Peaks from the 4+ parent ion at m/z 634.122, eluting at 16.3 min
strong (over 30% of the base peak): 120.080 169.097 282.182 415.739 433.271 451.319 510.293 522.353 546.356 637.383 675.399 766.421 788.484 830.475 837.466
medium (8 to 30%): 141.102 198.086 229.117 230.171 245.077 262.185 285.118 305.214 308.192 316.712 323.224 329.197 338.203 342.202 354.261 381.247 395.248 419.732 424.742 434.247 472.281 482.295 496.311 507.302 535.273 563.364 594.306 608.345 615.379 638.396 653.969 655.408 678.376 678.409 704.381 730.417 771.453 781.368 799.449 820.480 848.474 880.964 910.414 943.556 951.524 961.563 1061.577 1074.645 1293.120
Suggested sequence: (tmtpro)-QLSQSLLPAIVELAEDAK(tmtpro), probability 0.99
Modified residues: a TMTpro tag on the N-terminus and a TMTpro tag on K18 | Monoisotopic mass: 2532.4660 Da | Intensity explained: 47% | Backbone bonds with an ion: 10 of 17 | Order not shown by the fragments: S3-S5, P8-L13
Peaks accounted for:
451.32	y1
282.18	internal-LPA
522.35	y2
830.48	b5-H2O
433.27	b1
546.36	b2
837.47	y5
637.38	y3
766.42	y4
510.29	internal-PAIVE
943.56	b6-H2O
615.38	b3-H2O
381.25	internal-PAIV
1074.65	b7
961.56	b6
305.21	tag ion
848.47	b5
820.48	a5
1061.58	y7-H2O
342.20	internal-IVE
730.42	y11 2+

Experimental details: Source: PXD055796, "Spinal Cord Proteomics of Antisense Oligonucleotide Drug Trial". Taxonomy: Homo sapiens. Conditions of this sample: run type: fraction series; material: spinal cord tissue; extract: high-pH reversed-phase peptide fraction; fraction: 06. The proteins were cleaved with trypsin. Acquisition: HCD on Orbitrap Astral.